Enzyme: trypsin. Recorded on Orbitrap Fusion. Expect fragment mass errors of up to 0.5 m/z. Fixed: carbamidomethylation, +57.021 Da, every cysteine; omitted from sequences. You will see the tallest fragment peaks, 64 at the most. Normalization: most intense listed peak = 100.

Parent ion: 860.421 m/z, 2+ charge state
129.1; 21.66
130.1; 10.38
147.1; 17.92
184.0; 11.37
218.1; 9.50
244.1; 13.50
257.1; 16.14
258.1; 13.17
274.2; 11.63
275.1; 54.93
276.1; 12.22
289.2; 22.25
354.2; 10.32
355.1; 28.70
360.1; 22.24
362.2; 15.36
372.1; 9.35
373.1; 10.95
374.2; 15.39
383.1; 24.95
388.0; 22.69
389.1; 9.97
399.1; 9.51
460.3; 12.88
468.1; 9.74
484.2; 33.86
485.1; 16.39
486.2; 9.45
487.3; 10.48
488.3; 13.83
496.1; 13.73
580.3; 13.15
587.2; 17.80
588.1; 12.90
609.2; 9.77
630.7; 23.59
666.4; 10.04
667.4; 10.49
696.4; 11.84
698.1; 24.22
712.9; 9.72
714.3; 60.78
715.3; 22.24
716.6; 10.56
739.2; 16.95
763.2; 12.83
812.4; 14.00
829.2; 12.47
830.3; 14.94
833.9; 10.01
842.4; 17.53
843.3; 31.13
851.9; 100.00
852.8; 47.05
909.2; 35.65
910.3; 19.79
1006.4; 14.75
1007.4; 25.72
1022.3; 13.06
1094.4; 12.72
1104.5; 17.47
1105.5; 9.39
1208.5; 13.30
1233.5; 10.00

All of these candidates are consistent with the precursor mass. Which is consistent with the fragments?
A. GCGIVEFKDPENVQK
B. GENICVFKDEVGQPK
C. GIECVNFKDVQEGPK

A - GCGIVEFKDPENVQK. Matched fragment ions of the b and y series: 14 for A, 4 for B and 5 for C.

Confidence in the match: firm
Fragment assignments:
147.1	y1+
374.2	y3+
488.3	y4+
714.3	y6+
829.2	y7+
1104.5	y9+
1233.5	y10+
218.1	b2+
388.0	b4+
487.3	b5+
763.2	b7+
1006.4	b9+
129.1	y1-H2O+
696.4	y6-H2O+
812.4	y7-NH3+
360.1	a4+
257.1	b3-H2O+ or y2-H2O+
275.1	y2+ or b3+
715.3	y6+ 13C
1105.5	y9+ 13C